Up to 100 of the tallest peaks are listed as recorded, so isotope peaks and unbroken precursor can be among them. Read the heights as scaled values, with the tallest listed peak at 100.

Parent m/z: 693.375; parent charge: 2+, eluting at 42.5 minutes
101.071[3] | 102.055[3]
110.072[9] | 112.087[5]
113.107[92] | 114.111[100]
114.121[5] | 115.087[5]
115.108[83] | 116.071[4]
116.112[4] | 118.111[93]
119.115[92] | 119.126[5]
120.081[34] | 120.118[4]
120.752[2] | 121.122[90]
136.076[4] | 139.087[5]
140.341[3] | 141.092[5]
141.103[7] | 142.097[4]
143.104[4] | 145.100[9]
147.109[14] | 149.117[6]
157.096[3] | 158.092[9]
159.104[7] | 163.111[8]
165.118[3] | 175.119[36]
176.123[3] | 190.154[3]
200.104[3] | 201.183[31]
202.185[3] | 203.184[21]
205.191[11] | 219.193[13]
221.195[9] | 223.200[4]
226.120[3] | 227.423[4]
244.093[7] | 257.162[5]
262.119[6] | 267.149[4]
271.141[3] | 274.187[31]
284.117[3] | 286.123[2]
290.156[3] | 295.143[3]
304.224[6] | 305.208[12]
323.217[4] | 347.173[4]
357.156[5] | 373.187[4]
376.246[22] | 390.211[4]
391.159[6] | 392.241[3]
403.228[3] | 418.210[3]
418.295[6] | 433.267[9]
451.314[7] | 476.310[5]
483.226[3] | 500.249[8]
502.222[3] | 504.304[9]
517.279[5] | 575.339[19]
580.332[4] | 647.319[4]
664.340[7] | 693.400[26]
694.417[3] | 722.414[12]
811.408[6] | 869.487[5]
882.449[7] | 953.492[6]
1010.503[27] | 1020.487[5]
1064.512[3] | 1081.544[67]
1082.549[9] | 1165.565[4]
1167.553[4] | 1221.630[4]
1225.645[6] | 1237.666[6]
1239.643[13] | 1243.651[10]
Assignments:
  175.119 y1
  274.187 y2
  403.228 y3
  517.279 y4
  664.340 y5
  811.408 y6
  882.449 y7
  953.492 y8
  1010.503 y9
  376.246 b1
  433.267 b2
  504.304 b3
  575.339 b4
  722.414 b5
  869.487 b6
  158.092 y1-NH3
  257.162 y2-NH3
  500.249 y4-NH3
  647.319 y5-NH3
  476.310 a3
  694.417 a5
  200.104 int GAA
  347.173 int GAAF
  391.159 int FNE
  102.055 imm. E
  112.087 imm. R-NH3
  113.107 reporter
  114.111 reporter
  114.121 reporter
  115.108 reporter
  116.112 reporter
  118.111 reporter
  119.115 reporter
  120.118 reporter
  121.122 reporter
  176.123 y1 isotope
Interpretation: [iTRAQ8plex]-AGAAFFNEVR
How sure: confident
Other contenders: none
Modified residues: an iTRAQ 8-plex tag on the N-terminus
Molecular formula: C56[13C]7H96N17[15N]O17
Theoretical neutral mass: 1384.7406 Da
Share of listed intensity explained: 63%
Backbone bonds with an ion: 9 of 9
Measured neutral mass: 1384.735 Da
Order not fixed by the main ion series: none

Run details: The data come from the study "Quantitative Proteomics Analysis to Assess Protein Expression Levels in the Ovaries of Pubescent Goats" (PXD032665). The biological source of the sample is Capra hircus. The sample: strain: Anhui white goat; material: ovary; itraq mix: prepubertal and pubertal ovaries. Proteins were proteolysed with trypsin. Mass spectrometer: Q Exactive HF.